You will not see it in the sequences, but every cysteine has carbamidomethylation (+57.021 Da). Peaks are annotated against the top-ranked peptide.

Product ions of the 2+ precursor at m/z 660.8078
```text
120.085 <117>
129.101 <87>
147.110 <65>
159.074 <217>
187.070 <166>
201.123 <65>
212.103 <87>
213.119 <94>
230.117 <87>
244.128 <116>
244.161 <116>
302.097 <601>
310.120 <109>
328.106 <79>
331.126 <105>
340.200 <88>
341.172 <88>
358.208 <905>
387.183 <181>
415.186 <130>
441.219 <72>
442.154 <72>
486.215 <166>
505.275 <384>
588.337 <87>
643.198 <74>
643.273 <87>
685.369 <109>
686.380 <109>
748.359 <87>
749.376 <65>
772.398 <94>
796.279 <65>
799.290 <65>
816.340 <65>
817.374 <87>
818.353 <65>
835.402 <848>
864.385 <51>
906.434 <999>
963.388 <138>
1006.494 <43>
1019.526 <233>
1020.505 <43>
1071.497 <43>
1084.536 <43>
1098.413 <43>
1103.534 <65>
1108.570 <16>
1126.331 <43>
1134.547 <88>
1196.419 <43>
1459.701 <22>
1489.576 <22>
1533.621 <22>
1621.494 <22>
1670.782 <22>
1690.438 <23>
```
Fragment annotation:
358.208 → y3
505.275 → y4
748.359 → y6
835.402 → y7
906.434 → y8
1019.526 → y9
1134.547 → y10
187.070 → b2
302.097 → b3
415.186 → b4
486.215 → b5
816.340 → b8
963.388 → b9
129.101 → y1-H2O
244.128 → y2-NH3
340.200 → y3-H2O
817.374 → y7-H2O
818.353 → y7-NH3
159.074 → a2
212.103 → internal-PN
331.126 → internal-SNE
Candidate sequences:
#1 DADLASNEFPNK - 0.99
PTMs: none | Formula: C56H85N15O22 | Calculated monoisotopic mass: 1319.5994 Da | Precursor error: +1.3 ppm | Cleavages seen: 7 of 11 | Observed mass: 1319.601 Da | Residues whose order the peaks leave open: D1-A2, N7-E8, P10-K12

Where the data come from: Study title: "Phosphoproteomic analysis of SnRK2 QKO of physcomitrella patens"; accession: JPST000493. Experimental condition: organism: Physcomitrella patens. Protein digestion was performed with trypsin. Instrument of acquisition: TripleTOF 5600.